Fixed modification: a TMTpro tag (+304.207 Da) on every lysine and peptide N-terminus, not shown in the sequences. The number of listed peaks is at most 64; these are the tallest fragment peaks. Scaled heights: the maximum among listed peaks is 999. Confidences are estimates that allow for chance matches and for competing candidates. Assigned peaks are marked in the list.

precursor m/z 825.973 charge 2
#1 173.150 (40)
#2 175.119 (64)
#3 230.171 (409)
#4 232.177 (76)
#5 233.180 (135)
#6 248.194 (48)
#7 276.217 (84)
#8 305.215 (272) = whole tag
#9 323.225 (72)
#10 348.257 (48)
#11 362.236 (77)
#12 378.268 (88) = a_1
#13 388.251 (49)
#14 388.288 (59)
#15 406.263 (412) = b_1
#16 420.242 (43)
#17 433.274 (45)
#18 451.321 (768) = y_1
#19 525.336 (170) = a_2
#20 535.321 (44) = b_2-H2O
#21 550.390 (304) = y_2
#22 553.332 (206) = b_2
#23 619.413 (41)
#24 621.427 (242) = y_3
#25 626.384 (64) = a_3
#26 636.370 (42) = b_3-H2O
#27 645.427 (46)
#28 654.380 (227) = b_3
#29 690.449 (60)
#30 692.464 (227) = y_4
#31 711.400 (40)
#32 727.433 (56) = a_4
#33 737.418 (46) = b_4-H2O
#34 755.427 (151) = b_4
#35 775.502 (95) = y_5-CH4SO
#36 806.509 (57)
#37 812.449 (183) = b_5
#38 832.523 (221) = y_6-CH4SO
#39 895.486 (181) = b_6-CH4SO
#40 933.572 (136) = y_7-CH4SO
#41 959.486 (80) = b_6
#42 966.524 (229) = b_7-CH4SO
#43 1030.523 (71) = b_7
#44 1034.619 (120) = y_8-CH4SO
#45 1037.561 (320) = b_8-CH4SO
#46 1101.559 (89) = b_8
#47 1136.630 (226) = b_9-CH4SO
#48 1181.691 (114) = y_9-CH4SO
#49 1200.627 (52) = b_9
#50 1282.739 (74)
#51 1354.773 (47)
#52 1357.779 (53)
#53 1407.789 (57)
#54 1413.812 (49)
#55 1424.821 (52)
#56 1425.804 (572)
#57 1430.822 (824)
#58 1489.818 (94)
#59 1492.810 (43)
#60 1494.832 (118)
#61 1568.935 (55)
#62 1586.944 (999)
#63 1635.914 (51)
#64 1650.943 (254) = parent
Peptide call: TFTTGM[Oxidation]AAVK
Confidence: near certain
Other candidates: none found
Modifications: oxidation on M6; Theoretical neutral mass: 1649.9308 Da; Matched intensity: 55%; Bonds covered: 9 of 9; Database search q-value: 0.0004; From protein: Unconventional myosin-XVIIIa (MYO18A, Q92614); Precursor neutral mass: 1649.931 Da

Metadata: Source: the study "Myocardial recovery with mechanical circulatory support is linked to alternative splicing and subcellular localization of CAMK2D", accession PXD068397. Species: Homo sapiens. For digestion, trypsin was used. What were the spectra measured on? Q Exactive HF-X. The software merged each recognised isotope cluster into one peak at charge 1.